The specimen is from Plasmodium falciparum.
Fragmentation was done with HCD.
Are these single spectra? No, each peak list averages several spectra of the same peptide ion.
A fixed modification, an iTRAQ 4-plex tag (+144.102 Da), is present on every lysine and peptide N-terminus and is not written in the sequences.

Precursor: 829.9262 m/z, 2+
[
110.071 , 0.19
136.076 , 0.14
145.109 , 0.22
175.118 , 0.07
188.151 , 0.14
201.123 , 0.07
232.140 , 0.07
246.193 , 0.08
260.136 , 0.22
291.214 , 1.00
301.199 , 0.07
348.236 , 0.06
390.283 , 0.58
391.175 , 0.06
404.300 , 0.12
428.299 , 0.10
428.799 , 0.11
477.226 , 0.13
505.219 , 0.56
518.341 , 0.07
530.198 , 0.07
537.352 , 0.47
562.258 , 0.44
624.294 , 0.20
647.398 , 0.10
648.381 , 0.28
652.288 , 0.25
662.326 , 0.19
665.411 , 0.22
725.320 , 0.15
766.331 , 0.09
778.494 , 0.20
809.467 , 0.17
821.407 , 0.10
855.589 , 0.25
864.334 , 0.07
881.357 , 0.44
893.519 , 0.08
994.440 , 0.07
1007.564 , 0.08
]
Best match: DMNFNDIQFVK (99%)
Modifications: only the fixed ones; Molecular formula: C69[13C]6H115N17[15N]2O21S; Matched intensity: 69%; Cleavages seen: 10 of 10
Peaks accounted for:
| m/z | ion |
|---|---|
| 145.109 | whole tag |
| 232.140 | a(1) |
| 260.136 | b(1) |
| 291.214 | y(1) |
| 390.283 | y(2) |
| 391.175 | b(2) |
| 477.226 | a(3) |
| 505.219 | b(3) |
| 537.352 | y(3) |
| 624.294 | a(4) |
| 647.398 | y(4)-H2O |
| 648.381 | y(4)-NH3 |
| 652.288 | b(4) |
| 665.411 | y(4) |
| 766.331 | b(5) |
| 778.494 | y(5) |
| 821.407 | p-NH3++ |
| 864.334 | b(6)-NH3 |
| 881.357 | b(6) |
| 893.519 | y(6) |
| 994.440 | b(7) |
| 1007.564 | y(7) |